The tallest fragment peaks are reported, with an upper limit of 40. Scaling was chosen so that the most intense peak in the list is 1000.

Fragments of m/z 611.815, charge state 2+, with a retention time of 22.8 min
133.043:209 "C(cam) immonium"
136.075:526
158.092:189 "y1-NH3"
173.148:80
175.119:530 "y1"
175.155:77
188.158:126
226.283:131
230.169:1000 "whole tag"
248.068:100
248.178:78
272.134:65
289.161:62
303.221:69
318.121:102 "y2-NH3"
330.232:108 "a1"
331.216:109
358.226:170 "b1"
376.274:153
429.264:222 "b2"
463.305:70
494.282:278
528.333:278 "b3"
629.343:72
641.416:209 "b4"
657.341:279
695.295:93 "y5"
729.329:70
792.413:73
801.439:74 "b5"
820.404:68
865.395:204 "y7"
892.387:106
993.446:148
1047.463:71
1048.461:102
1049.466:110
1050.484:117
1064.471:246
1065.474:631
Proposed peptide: [TMT6plex]-QAVLC[Carbamidomethyl]SC[Carbamidomethyl]R
How sure: very strong
Mods: a TMT 6/10/11-plex tag on the N-terminus, carbamidomethylation on C5 and carbamidomethylation on C7
Monoisotopic mass: 1221.6161 Da
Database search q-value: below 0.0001
Precursor neutral mass: 1221.615 Da
Stretches of unproven order: S6-C7

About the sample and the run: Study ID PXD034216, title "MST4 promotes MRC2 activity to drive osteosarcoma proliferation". Sample species: Homo sapiens. Conditions of this sample: strain: SaOS-2; material: osteosarcoma cells; tmt mix: MST4 overexpression and empty vector control, three replicates each. Enzymatic digestion was performed using trypsin. MS instrument: Orbitrap Fusion | fragmentation: HCD.